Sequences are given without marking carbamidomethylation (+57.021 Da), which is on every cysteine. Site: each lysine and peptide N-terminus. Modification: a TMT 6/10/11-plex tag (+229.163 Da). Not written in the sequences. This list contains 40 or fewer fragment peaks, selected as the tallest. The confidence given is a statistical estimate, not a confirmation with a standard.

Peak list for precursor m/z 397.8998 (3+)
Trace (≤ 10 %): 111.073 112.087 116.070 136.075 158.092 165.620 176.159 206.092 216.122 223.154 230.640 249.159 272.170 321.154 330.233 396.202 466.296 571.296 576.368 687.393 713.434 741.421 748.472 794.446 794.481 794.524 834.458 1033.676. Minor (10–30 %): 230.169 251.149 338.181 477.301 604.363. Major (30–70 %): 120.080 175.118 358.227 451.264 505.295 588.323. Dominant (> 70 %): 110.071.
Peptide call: QFVHLYR
Assignment confidence: high
Modifications: only the fixed ones
Molecular formula: C54[13C]4H87N14[15N]O12
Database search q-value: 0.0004
Source protein: Dynein regulatory complex subunit 7 (NEMVEDRAFT_v1g243403, A7S7N9)
Protein's organism: Nematostella vectensis
Order taken from the database: none
Fragment assignments: 110.071 -> imm(H); 111.073 -> imm(H)+i; 112.087 -> imm(R-NH3); 120.080 -> imm(F); 136.075 -> imm(Y); 158.092 -> y1-NH3; 175.118 -> y1; 223.154 -> HL-CO internal; 230.169 -> tag ion; 251.149 -> HL internal; 321.154 -> y2-NH3; 330.233 -> a1; 338.181 -> y2; 358.227 -> b1; 451.264 -> y3; 477.301 -> a2; 505.295 -> b2; 571.296 -> y4-NH3; 576.368 -> a3; 588.323 -> y4; 604.363 -> b3; 687.393 -> y5; 741.421 -> b4; 834.458 -> y6

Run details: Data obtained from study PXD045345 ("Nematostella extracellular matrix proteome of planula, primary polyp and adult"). Taxon: Nematostella vectensis. Mesoglea decellularized with N-lauryl-sarcosinate and water washes; proteins solubilized in 1 M DTT at 90 °C, TCA precipitated, SP3 trypsin digestion, TMT10plex labelling pooled as TMT9plex, offline high pH RP fractionation, LC-MS/MS on Q Exactive. Conditions of this sample: material: decellularized mesoglea (extracellular matrix). Proteins were digested with trypsin. Note that the instrument was Q Exactive.